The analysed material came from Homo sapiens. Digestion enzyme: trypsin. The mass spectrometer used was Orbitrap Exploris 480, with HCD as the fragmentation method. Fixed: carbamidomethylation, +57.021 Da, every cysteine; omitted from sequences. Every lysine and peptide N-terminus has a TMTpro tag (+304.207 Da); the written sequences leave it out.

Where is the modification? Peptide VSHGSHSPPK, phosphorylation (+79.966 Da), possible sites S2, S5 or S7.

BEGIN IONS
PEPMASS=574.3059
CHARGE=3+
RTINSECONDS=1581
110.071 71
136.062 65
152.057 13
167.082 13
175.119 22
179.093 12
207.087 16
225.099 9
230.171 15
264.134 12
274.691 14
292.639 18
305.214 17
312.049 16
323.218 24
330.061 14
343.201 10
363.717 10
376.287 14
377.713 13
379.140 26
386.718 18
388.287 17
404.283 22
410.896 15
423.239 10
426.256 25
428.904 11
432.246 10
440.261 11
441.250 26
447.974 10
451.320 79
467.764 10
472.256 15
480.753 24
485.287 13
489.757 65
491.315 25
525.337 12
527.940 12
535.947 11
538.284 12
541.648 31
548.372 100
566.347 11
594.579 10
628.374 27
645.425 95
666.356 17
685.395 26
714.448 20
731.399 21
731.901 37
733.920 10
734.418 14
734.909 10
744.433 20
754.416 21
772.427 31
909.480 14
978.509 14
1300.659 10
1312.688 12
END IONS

The evidence from b5(2+) at 386.718, b5 at 772.427 and b6 at 909.480 fits S7 and not S5. With the modification on S7 there is a fit to b3 at 628.374, b4 at 685.395 and b5 at 772.427; with it on S2 there is not. The residue carrying it is S7: VSHGSHS[Phospho]PPK.

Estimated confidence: 0.99
Explained peaks:
451.32  y1
548.37  y2
274.69  y2(2+)
645.43  y3
323.22  y3(2+)
404.28  b1
491.32  b2
628.37  b3
685.40  b4
343.20  b4(2+)
772.43  b5
386.72  b5(2+)
909.48  b6
714.45  y4-H3PO4
426.26  y5-H3PO4(2+)
754.42  b5-H2O
377.71  b5-H2O(2+)
978.51  b7-H3PO4
489.76  b7-H3PO4(2+)
538.28  b8-H3PO4(2+)
376.29  a1
744.43  a5
541.65  precursor-H3PO4(3+)
207.09  internal SH-H2O
225.10  internal SH
110.07  imm(H)
305.21  intact tag